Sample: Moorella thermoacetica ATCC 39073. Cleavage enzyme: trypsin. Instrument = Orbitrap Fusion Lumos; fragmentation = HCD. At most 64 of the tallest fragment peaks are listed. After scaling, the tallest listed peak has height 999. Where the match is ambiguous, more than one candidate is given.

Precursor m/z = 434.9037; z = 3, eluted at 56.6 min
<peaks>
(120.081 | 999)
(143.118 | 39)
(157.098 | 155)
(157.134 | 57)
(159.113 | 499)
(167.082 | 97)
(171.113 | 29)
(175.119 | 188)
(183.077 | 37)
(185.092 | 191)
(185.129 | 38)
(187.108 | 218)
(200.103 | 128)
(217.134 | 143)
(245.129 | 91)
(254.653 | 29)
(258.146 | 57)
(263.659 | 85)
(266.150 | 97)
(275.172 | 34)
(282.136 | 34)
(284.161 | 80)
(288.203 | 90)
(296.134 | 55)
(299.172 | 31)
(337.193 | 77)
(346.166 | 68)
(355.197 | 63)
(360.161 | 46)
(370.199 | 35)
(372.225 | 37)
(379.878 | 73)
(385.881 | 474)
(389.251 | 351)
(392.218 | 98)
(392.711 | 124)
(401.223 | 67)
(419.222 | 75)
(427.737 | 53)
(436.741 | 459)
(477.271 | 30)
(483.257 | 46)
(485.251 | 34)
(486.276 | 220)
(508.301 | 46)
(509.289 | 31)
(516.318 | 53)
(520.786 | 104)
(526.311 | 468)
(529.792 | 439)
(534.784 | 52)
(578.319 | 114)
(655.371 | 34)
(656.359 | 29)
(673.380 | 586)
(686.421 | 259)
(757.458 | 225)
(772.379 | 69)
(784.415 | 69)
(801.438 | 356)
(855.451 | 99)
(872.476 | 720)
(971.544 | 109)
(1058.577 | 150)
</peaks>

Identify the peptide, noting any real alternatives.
{"FPSVAQFHTLR": "very high, 99%"}

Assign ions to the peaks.
y1+ at 175.119; y2+ at 288.203; y3+ at 389.251; y4+ at 526.311; y4++ at 263.659; y5+ at 673.380; y5++ at 337.193; y6+ at 801.438; y6++ at 401.223; y7+ at 872.476; y7++ at 436.741; y8+ at 971.544; y8++ at 486.276; y9+ at 1058.577; y9++ at 529.792; y10++ at 578.319; y10+++ at 385.881; b2+ at 245.129; y3-NH3+ at 372.225; y4-H2O+ at 508.301; y4-NH3+ at 509.289; y4-H2O++ at 254.653; y5-H2O+ at 655.371; y5-NH3+ at 656.359; y6-NH3+ at 784.415; y6-H2O++ at 392.218; y6-NH3++ at 392.711; y7-NH3+ at 855.451; y7-H2O++ at 427.737; y8-H2O++ at 477.271; y9-H2O++ at 520.786; a2+ at 217.134; int. VA-CO at 143.118; int. PS-CO at 157.098; int. SV-CO at 159.113; int. PS-H2O at 167.082; int. VA at 171.113; int. PS at 185.092; int. SV at 187.108; int. AQ at 200.103; int. SVA at 258.146; int. PSV-H2O at 266.150; int. PSV at 284.161; int. VAQ at 299.172; int. PSVA at 355.197; int. PSVAQ at 483.257; immonium F at 120.081